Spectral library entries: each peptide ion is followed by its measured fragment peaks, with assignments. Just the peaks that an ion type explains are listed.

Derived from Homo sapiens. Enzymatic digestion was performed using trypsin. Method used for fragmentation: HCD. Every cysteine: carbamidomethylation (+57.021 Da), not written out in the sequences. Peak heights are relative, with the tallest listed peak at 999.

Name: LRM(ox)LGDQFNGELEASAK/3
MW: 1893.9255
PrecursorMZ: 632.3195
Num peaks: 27
120.081 730 Imm-F
129.103 87 y1-H2O
130.087 53 y1-NH3
147.113 134 y1
218.151 107 y2
244.092 61 internal DQ
262.119 137 internal FN
301.116 89 internal GDQ
305.181 236 y3
376.221 445 y4
417.223 69 b3
487.251 70 y5-H2O
505.264 480 y5
530.314 230 b4
587.335 91 b5
618.349 860 y6
638.365 124 b6-CH4SO
702.360 416 b6
747.386 319 y7
766.427 86 b7-CH4SO
804.410 999 y8
830.423 724 b7
901.430 331 y9-NH3
918.456 782 y9
977.478 441 b8
1048.514 878 y10-NH3
1065.536 93 y10
Confidence: almost certain